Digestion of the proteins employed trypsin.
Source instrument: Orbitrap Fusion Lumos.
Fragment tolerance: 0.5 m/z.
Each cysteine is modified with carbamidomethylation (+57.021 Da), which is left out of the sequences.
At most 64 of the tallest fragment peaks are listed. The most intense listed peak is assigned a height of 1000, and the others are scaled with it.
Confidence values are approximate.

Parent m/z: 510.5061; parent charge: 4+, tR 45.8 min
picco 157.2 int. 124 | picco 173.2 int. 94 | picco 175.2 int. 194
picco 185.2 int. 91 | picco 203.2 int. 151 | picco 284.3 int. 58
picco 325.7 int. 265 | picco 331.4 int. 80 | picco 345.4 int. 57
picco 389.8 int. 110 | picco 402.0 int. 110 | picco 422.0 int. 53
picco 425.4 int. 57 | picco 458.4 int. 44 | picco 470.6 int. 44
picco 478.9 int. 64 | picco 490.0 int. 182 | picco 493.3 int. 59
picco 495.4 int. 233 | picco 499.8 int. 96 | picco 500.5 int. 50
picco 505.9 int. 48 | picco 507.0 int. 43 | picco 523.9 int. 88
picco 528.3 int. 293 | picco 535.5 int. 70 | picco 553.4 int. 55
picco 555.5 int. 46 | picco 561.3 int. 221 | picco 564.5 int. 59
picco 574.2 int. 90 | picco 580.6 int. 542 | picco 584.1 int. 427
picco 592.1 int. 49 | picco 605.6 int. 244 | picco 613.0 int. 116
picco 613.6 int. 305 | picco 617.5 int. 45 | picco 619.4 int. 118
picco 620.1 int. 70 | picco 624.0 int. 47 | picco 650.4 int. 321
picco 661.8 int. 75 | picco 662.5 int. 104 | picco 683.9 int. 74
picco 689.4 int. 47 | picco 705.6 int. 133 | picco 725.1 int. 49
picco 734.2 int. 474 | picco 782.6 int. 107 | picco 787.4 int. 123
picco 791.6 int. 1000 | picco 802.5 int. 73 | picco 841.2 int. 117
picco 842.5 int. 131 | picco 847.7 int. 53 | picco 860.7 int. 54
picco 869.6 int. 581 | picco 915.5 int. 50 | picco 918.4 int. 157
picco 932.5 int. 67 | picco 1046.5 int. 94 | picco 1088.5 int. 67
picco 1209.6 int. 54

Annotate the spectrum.
y1 +R at 175.2 | y3 +YS at 425.4 | y4 +Q at 553.4 | y5 +P at 650.4 | y5^2+ at 325.7 | y6 +H at 787.4 | y7 +M at 918.4 | y8 +K at 1046.5 | y8^2+ at 523.9 | y9 +Y at 1209.6 | y9^2+ at 605.6 | y10^2+ +L at 661.8 | y11^2+ +S at 705.6 | y12^2+ +G at 734.2 | y12^3+ at 490.0 | y13^2+ +D at 791.6 | y13^3+ at 528.3 | y14^2+ +V at 841.2 | y15^2+ +G at 869.6 | y16^3+ +V at 613.0 | b2 +TT at 203.2 | b5 +VGV at 458.4 | y1-H2O at 157.2 | y12-H2O^2+ at 725.1 | y13-H2O^2+ at 782.6 | b2-H2O at 185.2 | b3-H2O at 284.3 | a8 at 689.4 | b11^2+ or y14^3+ at 561.3

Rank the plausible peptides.
  TTVGVDGSLYKMHPQYSR (99%)

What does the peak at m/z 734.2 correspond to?
The signal at m/z 734.2 is annotated y12^2+: the last 12 residues (GSLYKMHPQYSR), charge 2+.

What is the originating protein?
hexokinase (LOC110086784, A0A6J0UWE8), residues 408 to 425.

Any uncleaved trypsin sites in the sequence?
1, C-terminal to K11.

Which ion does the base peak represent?
m/z 791.6 = y13^2+; the last 13 residues (DGSLYKMHPQYSR), charge 2+.